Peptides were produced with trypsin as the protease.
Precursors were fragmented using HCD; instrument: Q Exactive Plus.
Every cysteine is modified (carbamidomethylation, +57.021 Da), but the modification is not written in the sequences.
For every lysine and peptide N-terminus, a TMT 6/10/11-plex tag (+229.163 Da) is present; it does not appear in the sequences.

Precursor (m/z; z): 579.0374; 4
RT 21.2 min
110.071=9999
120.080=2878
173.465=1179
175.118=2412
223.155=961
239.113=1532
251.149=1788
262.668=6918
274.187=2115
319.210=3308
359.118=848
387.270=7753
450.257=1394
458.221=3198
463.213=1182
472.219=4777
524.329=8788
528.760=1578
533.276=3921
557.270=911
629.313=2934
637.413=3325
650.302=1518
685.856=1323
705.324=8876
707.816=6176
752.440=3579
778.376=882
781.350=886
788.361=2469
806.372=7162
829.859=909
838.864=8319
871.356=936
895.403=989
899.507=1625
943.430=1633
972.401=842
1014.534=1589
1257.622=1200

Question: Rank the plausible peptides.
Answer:
1) STN[Deamidated]GDTHLGGEDFDIHLVR [strong]

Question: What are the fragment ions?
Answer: 110.071 -> imm. H, 120.080 -> imm. F, 175.118 -> y1, 223.155 -> internal HL-CO, 239.113 -> internal TH, 251.149 -> internal HL, 262.668 -> y4²⁺, 274.187 -> y2, 319.210 -> y5²⁺, 359.118 -> internal GGED, 387.270 -> y3, 450.257 -> y7²⁺, 463.213 -> b7-H2O²⁺, 472.219 -> b7²⁺, 524.329 -> y4, 528.760 -> b8²⁺, 533.276 -> b3, 557.270 -> b9²⁺, 629.313 -> y11²⁺, 637.413 -> y5, 650.302 -> b11²⁺, 685.856 -> y12²⁺, 705.324 -> b5, 707.816 -> b12²⁺, 752.440 -> y6, 778.376 -> a6, 781.350 -> b13²⁺, 788.361 -> b6-H2O, 806.372 -> b6, 829.859 -> b14-H2O²⁺, 838.864 -> b14²⁺, 895.403 -> b15²⁺, 899.507 -> y7, 943.430 -> b7, 1014.534 -> y8, 1257.622 -> y11

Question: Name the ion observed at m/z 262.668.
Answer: The ion y4²⁺ gives the peak at m/z 262.668; it corresponds to the last 4 residues (HLVR), charge 2+.

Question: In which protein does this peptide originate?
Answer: Iron-sulfur cluster biogenesis chaperone, mitochondrial (CTHT_0033740, G0S5V3, Chaetomium thermophilum), residues 254 to 272.